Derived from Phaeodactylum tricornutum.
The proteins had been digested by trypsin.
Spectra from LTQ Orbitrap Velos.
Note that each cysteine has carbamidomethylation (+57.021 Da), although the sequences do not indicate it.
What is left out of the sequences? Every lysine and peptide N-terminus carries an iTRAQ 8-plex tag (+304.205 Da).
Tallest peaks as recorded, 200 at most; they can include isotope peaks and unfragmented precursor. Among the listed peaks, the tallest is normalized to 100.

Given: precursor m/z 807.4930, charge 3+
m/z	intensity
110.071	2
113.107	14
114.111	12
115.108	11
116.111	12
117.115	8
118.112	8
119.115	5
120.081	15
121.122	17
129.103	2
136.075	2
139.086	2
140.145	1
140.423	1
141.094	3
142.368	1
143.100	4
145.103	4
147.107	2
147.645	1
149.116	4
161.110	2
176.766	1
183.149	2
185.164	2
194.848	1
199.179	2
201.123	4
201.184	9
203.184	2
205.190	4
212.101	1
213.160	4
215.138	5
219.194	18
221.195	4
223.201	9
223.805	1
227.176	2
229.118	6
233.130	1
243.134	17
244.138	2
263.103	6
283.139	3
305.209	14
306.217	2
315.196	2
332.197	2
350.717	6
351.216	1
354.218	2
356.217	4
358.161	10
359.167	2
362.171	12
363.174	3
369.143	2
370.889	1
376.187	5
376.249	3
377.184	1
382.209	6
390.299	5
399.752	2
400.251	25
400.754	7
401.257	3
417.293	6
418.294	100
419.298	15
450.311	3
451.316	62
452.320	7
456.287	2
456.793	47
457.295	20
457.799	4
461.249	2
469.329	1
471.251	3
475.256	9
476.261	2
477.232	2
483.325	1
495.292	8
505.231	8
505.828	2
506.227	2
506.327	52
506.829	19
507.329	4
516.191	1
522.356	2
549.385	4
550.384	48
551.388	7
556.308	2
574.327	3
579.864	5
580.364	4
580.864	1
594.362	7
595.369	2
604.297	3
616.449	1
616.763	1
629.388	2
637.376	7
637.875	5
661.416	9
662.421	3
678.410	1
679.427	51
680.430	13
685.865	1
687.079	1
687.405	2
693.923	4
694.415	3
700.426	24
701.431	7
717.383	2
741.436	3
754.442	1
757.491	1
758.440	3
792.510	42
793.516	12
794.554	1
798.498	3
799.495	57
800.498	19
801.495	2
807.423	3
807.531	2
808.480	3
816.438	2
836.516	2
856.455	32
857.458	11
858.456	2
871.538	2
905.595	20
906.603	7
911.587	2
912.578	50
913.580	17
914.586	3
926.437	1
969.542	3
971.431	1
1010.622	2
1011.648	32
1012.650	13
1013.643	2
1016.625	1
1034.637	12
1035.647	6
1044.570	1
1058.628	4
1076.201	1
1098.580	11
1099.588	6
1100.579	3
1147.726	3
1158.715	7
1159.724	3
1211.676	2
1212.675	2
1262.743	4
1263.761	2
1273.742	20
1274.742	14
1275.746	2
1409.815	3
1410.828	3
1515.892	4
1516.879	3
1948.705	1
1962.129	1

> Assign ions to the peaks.
113.107: tag reporter
114.111: tag reporter
115.108: tag reporter
116.111: tag reporter
117.115: tag reporter
118.112: tag reporter
119.115: tag reporter
121.122: tag reporter
185.164: internal-VL-CO
199.179: internal-LL-CO
201.123: internal-DL-CO
212.101: internal-PGG
213.160: internal-VL
215.138: internal-LE-CO
227.176: internal-LL
229.118: internal-DL
243.134: internal-LE
244.138: internal-LE M+1
263.103: internal-FD
283.139: internal-PGGA
305.209: tag ion
356.217: internal-LEL
358.161: internal-DLE
359.167: internal-DLE M+1
362.171: internal-VFD
363.174: internal-VFD M+1
376.187: internal-FDL
382.209: internal-PGGAV
390.299: a1
418.294: b1
419.298: b1 M+1
451.316: y1
452.320: y1 M+1
475.256: internal-LVFD
476.261: internal-LVFD M+1
495.292: internal-PGGAVL
505.231: internal-FDLE
550.384: y2
551.388: y2 M+1
629.388: b4
661.416: y3-H2O
662.421: y3-H2O M+1
679.427: y3
680.430: y3 M+1
700.426: b5
701.431: b5 M+1
792.510: y4
793.516: y4 M+1
799.495: b6
800.498: b6 M+1
801.495: b6 M+2
905.595: y5
906.603: y5 M+1
912.578: b7
913.580: b7 M+1
914.586: b7 M+2
1011.648: b8
1012.650: b8 M+1
1016.625: y6-H2O
1034.637: y6
1035.647: y6 M+1
1147.726: y7
1158.715: b9
1159.724: b9 M+1
1262.743: y8
1273.742: b10
1274.742: b10 M+1
1275.746: b10 M+2
1409.815: y9
1410.828: y9 M+1

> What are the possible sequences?
IPGGAVLVFDLELLEVK (0.99)

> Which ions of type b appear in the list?
b1, b4, b5, b6, b7, b8, b9 and b10.

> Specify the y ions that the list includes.
y1, y2, y3, y4, y5, y6, y7, y8 and y9.